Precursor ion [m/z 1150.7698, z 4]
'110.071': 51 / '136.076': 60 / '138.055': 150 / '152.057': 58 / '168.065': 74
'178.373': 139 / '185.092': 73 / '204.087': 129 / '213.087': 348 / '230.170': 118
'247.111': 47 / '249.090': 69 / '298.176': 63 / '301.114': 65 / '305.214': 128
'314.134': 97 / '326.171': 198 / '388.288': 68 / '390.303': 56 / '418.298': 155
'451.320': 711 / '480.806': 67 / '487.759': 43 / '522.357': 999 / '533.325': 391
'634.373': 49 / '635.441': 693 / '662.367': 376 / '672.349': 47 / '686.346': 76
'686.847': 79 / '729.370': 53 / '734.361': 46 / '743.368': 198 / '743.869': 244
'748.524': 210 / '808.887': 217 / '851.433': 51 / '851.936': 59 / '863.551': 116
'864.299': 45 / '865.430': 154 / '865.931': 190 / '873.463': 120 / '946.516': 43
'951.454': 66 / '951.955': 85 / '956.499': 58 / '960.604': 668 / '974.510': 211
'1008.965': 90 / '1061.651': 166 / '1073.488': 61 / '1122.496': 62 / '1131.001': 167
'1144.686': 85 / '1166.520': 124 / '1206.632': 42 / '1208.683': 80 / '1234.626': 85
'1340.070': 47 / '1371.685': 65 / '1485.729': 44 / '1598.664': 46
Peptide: (tmtpro)-IDEPNTPYHNMIGDDEDAYS(ph)DSEGNEVM(ox)TPDILAK(tmtpro) - about even, 50% or (tmtpro)-IDEPNTPYHNMIGDDEDAYSDS(ph)EGNEVM(ox)TPDILAK(tmtpro) - less likely, 35% or (tmtpro)-IDEPNTPYHNMIGDDEDAY(ph)SDSEGNEVM(ox)TPDILAK(tmtpro) - less likely, 10%
Precursor neutral mass: 4599.050 Da
Fragment ions, assuming the first: y1 (451.320), y2 (522.357), y3 (635.441), y4 (748.524), y5 (863.551), y6 (960.604), y6 2+ (480.806), y7 (1061.651), y8 (1208.683), b1 (418.298), b2 (533.325), b3 (662.367), b5 (873.463), b6 (974.510), b8 (1234.626), b9 (1371.685), b9 2+ (686.346), b10 (1485.729), b10 2+ (743.368), b11 2+ (808.887), b12 2+ (865.430), b14 2+ (951.454), b15 2+ (1008.965), b16 2+ (1073.488), b17 2+ (1131.001), b18 2+ (1166.520), y8-CH4SO (1144.686), b6-H2O (956.499), b10-H2O 2+ (734.361), b17-NH3 2+ (1122.496), b21-H3PO4 2+ (1340.070), a1 (390.303), a3 (634.373), a6 (946.516), a8 (1206.632), int PD-CO (185.092), int PD (213.087), int VM(ox) (247.111), int M(ox)T (249.090), int EGN (301.114), int TPD (314.134), int PDI (326.171), Imm-H (110.071), Imm-Y (136.076), cleaved tag (305.214), b9 2+ 13C (686.847), b10 2+ 13C (743.869), b12 2+ 13C (865.931), b14 2+ 13C (951.955)

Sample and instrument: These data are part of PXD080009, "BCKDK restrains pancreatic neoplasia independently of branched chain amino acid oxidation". The sample was prepared from Mus musculus. Sample details: material: pancreas tissue; extract: phosphopeptide enrichment (Fe-NTA). The digest was prepared with trypsin. Run on Orbitrap Fusion Lumos, fragmented with HCD.